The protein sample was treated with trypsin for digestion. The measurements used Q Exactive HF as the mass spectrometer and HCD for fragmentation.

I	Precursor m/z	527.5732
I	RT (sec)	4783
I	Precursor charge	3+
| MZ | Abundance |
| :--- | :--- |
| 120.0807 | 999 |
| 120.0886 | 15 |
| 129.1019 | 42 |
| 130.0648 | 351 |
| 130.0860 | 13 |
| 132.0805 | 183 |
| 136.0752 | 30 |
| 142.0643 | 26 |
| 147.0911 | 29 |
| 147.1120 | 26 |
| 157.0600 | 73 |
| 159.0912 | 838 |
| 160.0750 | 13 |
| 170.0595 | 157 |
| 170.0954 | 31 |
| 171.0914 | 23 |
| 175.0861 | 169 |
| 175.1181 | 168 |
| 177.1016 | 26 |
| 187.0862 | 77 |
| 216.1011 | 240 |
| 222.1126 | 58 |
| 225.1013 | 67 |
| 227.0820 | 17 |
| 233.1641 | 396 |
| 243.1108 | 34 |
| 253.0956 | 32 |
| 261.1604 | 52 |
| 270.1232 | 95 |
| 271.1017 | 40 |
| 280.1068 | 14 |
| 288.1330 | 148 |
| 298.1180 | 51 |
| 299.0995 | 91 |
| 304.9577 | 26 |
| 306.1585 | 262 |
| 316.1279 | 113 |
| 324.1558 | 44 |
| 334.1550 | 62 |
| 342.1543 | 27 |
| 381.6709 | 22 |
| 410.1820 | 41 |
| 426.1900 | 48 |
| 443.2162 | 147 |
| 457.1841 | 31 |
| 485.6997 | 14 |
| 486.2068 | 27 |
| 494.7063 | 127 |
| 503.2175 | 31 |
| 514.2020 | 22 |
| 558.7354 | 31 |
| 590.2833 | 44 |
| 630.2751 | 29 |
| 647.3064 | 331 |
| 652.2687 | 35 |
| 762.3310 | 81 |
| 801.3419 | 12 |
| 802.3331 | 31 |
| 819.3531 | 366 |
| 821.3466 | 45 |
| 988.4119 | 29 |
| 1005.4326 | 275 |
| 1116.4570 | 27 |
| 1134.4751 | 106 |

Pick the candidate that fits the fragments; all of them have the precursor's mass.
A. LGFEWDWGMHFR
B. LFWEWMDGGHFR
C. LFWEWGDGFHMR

Answer: C

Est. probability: 99%
Peak labels: 120.0807 (imm. F) | 159.0912 (imm. W) | 175.1181 (y1) | 222.1126 (y3++) | 233.1641 (a2) | 261.1604 (b2) | 288.1330 (WE-CO internal) | 298.1180 (WE-H2O internal) | 306.1585 (y2) | 316.1279 (WE internal) | 324.1558 (y5++) | 334.1550 (FW internal) | 342.1543 (GFH internal) | 381.6709 (y6++) | 410.1820 (y7++) | 426.1900 (y3-NH3) | 443.2162 (y3) | 457.1841 (DGFH internal) | 494.7063 (y8-NH3++) | 503.2175 (y8++) | 558.7354 (y9-H2O++) | 590.2833 (y4) | 630.2751 (y5-NH3) | 647.3064 (y5) | 652.2687 (y10-NH3++) | 762.3310 (y6) | 801.3419 (y7-H2O) | 802.3331 (y7-NH3) | 819.3531 (y7) | 988.4119 (y8-NH3) | 1005.4326 (y8) | 1116.4570 (y9-H2O) | 1134.4751 (y9)